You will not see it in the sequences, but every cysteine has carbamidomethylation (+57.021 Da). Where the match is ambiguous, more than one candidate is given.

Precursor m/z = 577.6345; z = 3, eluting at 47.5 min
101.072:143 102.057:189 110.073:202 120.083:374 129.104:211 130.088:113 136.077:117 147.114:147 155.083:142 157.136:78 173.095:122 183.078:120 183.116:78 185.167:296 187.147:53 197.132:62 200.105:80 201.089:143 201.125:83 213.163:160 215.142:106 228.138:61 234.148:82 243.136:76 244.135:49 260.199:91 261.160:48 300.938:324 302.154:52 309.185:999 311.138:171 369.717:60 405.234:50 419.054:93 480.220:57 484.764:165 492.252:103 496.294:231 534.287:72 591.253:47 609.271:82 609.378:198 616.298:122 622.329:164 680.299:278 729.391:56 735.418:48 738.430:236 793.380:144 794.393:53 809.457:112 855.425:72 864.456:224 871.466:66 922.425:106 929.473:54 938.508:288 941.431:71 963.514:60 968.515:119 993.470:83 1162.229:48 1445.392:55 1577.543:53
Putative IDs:
- RIPEIEAEIAEM(ox)ADK - 99%
PTMs: oxidation on M12; Calculated monoisotopic mass: 1729.8557 Da; Matched intensity: 34%; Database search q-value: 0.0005; From protein: Phosphate-specific transport system accessory protein PhoU (phoU, A0AAW9K502); Location: 112-126; Protein's organism: Carnobacterium maltaromaticum; Precursor neutral mass: 1729.882 Da
Assignments:
147.114 y1
480.220 y4
609.271 y5
680.299 y6
793.380 y7
922.425 y8
993.470 y9
496.294 b4
609.378 b5
738.430 b6
369.717 b6^2
809.457 b7
405.234 b7^2
938.508 b8
129.104 y1-H2O
130.088 y1-NH3
244.135 y2-H2O
591.253 y5-H2O
616.298 y6-CH4SO
729.391 y7-CH4SO
929.473 y9-CH4SO
102.057 immonium E

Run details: The protease here was trypsin. The fragmentation method was HCD, and the measurements were made on Q Exactive HF-X.